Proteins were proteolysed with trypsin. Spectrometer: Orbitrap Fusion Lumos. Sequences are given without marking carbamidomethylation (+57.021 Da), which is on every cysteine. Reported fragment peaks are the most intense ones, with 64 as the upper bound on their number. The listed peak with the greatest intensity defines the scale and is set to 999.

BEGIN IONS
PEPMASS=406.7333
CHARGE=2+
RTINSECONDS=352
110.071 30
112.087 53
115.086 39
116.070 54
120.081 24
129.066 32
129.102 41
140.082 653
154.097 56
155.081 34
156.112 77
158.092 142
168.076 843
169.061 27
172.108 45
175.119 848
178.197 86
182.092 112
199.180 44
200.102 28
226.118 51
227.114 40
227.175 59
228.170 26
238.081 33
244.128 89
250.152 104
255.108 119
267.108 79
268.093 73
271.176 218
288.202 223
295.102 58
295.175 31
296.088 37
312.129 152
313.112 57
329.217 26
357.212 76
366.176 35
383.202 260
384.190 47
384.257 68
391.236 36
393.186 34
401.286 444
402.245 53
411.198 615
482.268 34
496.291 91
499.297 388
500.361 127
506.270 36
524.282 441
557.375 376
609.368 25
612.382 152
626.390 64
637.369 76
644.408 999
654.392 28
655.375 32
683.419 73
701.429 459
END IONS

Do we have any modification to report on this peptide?
Yes. On the peptide: cyclisation to pyroglutamate on the N-terminus.

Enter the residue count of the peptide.
It contains 8 residues.

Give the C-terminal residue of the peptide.
Arginine, R.

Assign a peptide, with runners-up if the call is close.
(pyro)-QGSGVILR
Confidence: confident, 99%

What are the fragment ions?
175.12 (y1), 288.20 (y2), 401.29 (y3), 557.38 (y5), 644.41 (y6), 701.43 (y7), 169.06 (b2), 313.11 (b4), 158.09 (y1-NH3), 271.18 (y2-NH3), 384.26 (y3-NH3), 683.42 (y7-H2O), 238.08 (b3-H2O), 295.10 (b4-H2O), 296.09 (b4-NH3), 199.18 (internal IL-CO), 226.12 (internal SGV-H2O), 227.18 (internal IL), 244.13 (internal SGV), 357.21 (internal SGVI), 112.09 (R-NH3 immonium)

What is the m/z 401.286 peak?
m/z 401.286: y3, the last 3 residues (ILR), charge 1+.